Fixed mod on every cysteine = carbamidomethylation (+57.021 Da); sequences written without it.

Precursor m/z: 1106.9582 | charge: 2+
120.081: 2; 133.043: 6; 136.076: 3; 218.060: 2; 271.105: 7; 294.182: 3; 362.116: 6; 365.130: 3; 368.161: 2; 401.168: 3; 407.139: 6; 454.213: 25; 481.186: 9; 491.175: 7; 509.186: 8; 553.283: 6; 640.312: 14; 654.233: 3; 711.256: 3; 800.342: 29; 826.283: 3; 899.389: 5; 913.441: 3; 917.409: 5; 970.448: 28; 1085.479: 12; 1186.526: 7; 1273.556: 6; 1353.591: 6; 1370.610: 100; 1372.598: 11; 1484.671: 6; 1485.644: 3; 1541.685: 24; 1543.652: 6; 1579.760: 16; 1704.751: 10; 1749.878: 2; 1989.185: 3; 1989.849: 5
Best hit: SGCGFYGNPSTDGLCSVCFK (prob. 0.99)
Error: -0.2 ppm
Explained intensity: 84%
Backbone bonds with an ion: 15 of 19
Measured neutral mass: 2211.902 Da
Residues the ladder does not order: S1-G4, F19-K20
Assignments: 120.081 imm(F), 133.043 imm(C(cam)), 136.076 imm(Y), 218.060 internal GC, 294.182 y2, 362.116 b4, 365.130 internal CGF, 368.161 internal GFY, 401.168 internal PSTD, 454.213 y3, 481.186 a5, 491.175 b5-H2O, 509.186 b5, 553.283 y4, 640.312 y5, 654.233 b6-H2O, 711.256 b7-H2O, 800.342 y6, 826.283 b8-NH3, 913.441 y7, 917.409 y16-H2O²⁺, 970.448 y8, 1085.479 y9, 1186.526 y10, 1273.556 y11, 1353.591 y12-NH3, 1370.610 y12, 1484.671 y13, 1541.685 y14, 1704.751 y15

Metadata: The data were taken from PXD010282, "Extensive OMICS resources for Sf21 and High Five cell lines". Species in the dataset: Spodoptera frugiperda and Trichoplusia ni. Experimental condition: strain: High Five; material: cells; extract: tryptic peptides, high pH reversed-phase prefractionated; method: MaxQuant Andromeda peak list, HCD FTMS. Digestion was done with trypsin. Charge deconvolution was applied to those fragments whose charge was readable.